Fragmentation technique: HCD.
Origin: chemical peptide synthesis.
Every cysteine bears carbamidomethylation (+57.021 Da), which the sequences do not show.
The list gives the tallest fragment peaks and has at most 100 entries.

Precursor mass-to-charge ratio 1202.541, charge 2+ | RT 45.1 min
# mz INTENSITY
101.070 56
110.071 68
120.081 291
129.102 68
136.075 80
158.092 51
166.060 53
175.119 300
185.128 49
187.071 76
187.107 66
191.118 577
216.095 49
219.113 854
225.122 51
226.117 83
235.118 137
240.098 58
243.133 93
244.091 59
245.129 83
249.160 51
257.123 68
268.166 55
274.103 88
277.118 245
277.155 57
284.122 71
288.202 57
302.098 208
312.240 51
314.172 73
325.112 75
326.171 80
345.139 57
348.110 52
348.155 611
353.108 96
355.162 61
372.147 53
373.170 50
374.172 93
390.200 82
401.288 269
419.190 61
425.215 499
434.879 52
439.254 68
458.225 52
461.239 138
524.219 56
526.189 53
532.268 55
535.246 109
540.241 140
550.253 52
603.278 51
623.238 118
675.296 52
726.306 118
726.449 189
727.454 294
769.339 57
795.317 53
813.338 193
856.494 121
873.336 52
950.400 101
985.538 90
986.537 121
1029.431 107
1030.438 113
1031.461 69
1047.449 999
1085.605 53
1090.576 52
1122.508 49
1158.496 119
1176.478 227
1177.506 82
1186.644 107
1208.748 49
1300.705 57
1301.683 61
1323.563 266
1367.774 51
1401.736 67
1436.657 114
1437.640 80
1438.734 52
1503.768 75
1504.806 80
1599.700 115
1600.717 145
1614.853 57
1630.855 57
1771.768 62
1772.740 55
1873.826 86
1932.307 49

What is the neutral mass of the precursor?
2403.067 Da [(m/z − 1.00728) × 2].

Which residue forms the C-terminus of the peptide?
Arginine, symbol R.

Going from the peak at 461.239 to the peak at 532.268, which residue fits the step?
The observed gap, 71.029, agrees with the residue mass of alanine (A), 71.037.

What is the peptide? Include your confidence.
AFELATGDYLFEPHSGEDYSR
Probability correct: 0.99
Runners-up: none

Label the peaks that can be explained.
{"110.071": "imm. H", "120.081": "imm. F", "136.075": "imm. Y", "158.092": "y1-NH3", "175.119": "y1", "185.128": "LA internal", "187.071": "GE internal", "191.118": "a2", "219.113": "b2", "225.122": "EL-H2O internal", "235.118": "PH internal", "243.133": "EL internal", "245.129": "y2-NH3", "249.160": "YL-CO internal", "274.103": "TGD internal", "277.118": "FE internal", "277.155": "YL internal", "302.098": "GED internal", "314.172": "ELA internal", "345.139": "ATGD internal", "348.155": "b3", "374.172": "FEP internal", "390.200": "FEL internal", "425.215": "y3", "461.239": "b4", "532.268": "b5", "540.241": "y4", "623.238": "PHSGED internal", "726.306": "y6", "795.317": "y7-H2O", "813.338": "y7", "950.400": "y8", "1029.431": "y9-H2O", "1030.438": "y9-H2O isotope", "1047.449": "y9", "1158.496": "y10-H2O", "1176.478": "y10", "1323.563": "y11", "1436.657": "y12", "1599.700": "y13", "1600.717": "y13 isotope", "1771.768": "y15"}

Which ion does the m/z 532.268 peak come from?
The ion b5 gives the peak at m/z 532.268; it corresponds to the first 5 residues (AFELA), charge 1+.

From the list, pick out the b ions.
b2, b3, b4 and b5.